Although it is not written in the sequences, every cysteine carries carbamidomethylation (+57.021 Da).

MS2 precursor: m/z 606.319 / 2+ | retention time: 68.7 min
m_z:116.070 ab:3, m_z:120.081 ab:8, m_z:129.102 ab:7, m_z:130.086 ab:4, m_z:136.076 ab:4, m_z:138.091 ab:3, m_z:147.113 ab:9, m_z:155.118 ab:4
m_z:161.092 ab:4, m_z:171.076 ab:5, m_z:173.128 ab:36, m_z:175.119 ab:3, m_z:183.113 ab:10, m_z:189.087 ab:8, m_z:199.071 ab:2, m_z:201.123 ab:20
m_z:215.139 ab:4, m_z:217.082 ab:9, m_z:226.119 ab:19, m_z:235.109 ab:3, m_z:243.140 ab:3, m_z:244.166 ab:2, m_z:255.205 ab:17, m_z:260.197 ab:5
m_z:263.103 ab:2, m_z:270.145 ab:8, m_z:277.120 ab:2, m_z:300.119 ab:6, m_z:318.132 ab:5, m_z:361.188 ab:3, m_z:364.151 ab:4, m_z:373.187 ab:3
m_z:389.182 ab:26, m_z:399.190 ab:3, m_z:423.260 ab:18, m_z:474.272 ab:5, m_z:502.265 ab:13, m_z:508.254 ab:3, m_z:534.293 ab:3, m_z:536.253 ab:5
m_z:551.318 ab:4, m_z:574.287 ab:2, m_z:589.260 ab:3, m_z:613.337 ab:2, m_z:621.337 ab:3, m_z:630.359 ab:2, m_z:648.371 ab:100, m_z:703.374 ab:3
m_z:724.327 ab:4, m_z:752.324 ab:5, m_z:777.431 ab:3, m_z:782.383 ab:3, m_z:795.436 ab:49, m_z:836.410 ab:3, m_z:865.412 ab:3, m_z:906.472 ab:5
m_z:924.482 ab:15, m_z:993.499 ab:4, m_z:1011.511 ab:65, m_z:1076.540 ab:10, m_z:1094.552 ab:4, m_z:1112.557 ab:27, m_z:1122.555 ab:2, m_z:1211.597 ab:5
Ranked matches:
1. VTSEFPQYLK	99%
Elemental formula: C57H86N12O17; Intensity explained: 81%; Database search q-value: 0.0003; Cleavage: one end was not made by the enzyme; Residues the ladder does not order: none
Interpreted peaks: immonium F 120.081 | y1-H2O+ 129.102 | y1-NH3+ 130.086 | immonium Y 136.076 | y1+ 147.113 | TS-CO internal 161.092 | TS-H2O internal 171.076 | a2+ 173.128 | b2-H2O+ 183.113 | TS internal 189.087 | SE-H2O internal 199.071 | b2+ 201.123 | SE internal 217.082 | PQ internal 226.119 | y2+ 260.197 | b3-H2O+ 270.145 | EF internal 277.120 | SEF internal 364.151 | FPQ internal 373.187 | PQY internal 389.182 | b4-H2O+ 399.190 | y3+ 423.260 | PQYL internal 502.265 | y4-NH3+ 534.293 | FPQY internal 536.253 | y4+ 551.318 | y5+ 648.371 | y6+ 795.436 | y7-H2O+ 906.472 | y7+ 924.482 | y8-H2O+ 993.499 | y8+ 1011.511 | y9-H2O+ 1094.552 | y9+ 1112.557

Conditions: The sample: organism: Cuerna striata; material: spermatostyles (pooled from several males); extract: SDS-PAGE gel slice, in-gel tryptic digest; fraction: gel slice 2. Digested with trypsin. The instrument in this experiment was Orbitrap Fusion Lumos.